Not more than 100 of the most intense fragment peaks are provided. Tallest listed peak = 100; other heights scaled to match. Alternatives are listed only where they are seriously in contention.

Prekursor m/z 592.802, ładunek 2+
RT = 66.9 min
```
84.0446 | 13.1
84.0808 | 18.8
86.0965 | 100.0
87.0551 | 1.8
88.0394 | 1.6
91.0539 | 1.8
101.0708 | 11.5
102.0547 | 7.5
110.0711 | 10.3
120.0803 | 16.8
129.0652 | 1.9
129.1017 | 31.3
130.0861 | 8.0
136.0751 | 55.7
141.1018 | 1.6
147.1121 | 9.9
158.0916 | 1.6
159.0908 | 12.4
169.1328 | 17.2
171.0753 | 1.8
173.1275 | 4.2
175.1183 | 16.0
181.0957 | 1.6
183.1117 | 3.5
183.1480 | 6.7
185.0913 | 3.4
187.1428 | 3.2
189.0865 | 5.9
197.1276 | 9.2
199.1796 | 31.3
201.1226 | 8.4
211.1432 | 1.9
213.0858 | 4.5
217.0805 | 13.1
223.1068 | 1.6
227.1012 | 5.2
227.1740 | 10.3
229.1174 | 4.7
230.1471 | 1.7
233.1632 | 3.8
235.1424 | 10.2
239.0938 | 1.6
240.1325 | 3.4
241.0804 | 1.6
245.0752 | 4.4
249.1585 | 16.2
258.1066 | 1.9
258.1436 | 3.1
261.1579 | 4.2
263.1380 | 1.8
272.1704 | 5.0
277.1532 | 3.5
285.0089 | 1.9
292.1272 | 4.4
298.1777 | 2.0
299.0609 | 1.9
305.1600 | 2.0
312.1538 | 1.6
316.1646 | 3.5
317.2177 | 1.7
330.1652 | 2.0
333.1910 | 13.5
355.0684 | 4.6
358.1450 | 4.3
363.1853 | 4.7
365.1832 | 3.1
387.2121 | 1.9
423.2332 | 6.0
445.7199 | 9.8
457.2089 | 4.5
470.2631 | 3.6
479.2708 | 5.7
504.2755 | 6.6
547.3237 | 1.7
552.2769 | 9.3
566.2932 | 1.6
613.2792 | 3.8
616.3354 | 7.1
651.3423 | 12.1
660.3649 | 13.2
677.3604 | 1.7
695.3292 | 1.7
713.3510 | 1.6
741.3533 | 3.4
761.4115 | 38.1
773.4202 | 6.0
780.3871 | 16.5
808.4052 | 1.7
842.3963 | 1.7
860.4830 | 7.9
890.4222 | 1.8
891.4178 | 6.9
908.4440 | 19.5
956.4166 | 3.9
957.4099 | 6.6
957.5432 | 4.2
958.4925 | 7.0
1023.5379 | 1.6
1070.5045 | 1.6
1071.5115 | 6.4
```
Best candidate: LYQEVETFR
Probability correct: 99%
PTMs: none; Elemental formula: C54H81N13O17; Theoretical neutral mass: 1183.5873 Da; Explained intensity: 42%; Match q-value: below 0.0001; Precursor neutral mass: 1183.589 Da; Residues the ladder does not order: T7-F8
What each peak is:
immonium E-H2O 84.0446
immonium L/I 86.0965
immonium Q 101.0708
immonium E 102.0547
immonium F 120.0803
immonium Y 136.0751
y1-NH3 158.0916
y1 175.1183
a2 249.1585
b2 277.1532
y2-NH3 305.1600
int. VET-H2O 312.1538
int. VET 330.1652
y3 423.2332
y7-H2O++ 445.7199
y4 552.2769
y5 651.3423
y6 780.3871
y7-NH3 891.4178
y7 908.4440
y8 1071.5115

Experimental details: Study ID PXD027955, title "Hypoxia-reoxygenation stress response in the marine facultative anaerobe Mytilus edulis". organism=Mytilus edulis. The sample: material: digestive gland mitochondria; extract: phosphoprotein enrichment; treatment: hypoxia-reoxygenation (10 min anoxia, 15 min reoxygenation). Protein cleavage by trypsin. Instrument | Q Exactive.